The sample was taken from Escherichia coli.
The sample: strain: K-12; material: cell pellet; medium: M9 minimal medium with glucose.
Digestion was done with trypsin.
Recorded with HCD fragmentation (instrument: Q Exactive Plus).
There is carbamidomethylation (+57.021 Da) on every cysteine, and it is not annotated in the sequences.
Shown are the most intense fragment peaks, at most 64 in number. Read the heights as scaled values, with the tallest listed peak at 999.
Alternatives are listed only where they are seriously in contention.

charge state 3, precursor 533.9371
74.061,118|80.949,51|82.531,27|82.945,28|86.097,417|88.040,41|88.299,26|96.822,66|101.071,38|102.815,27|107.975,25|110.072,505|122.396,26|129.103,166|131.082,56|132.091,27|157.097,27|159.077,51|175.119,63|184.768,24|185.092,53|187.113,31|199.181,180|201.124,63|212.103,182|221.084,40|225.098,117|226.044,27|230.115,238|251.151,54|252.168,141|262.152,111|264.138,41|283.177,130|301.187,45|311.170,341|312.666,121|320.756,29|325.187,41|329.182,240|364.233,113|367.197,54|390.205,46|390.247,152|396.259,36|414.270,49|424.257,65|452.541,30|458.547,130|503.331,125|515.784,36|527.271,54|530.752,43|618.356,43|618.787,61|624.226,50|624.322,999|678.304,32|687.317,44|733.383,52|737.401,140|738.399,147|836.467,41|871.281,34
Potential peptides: {"ILHSAETDDDLKSR": "99%"}
Mods: none | Chemical formula: C66H110N20O26 | Precursor error: -0.3 ppm | Cleavages seen: 8 of 13 | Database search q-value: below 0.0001 | Protein: Glutamate synthase [NADPH] large chain (gltB, P09831) | Protein positions: 406-419 | Species: Escherichia coli | Order not fixed by the main ion series: S4-D8
Assigned peaks:
175.119 y(1)
262.152 y(2)
390.247 y(3)
503.331 y(4)
252.168 y(4)^2
618.356 y(5)
733.383 y(6)
367.197 y(6)^2
618.787 y(11)^2
687.317 y(12)^2
458.547 y(12)^3
364.233 b(3)
187.113 y(3)-NH3^2
530.752 y(9)-H2O^2
199.181 a(2)
74.061 imm(T)
86.097 imm(L/I)
88.040 imm(D)
110.072 imm(H)
Likely co-fragmented peptide: GATVLPHGTGR (2+), giving b(3) 230.115, b(4) 329.182, y(5) 527.271, y(6) 624.322, y(7) 737.401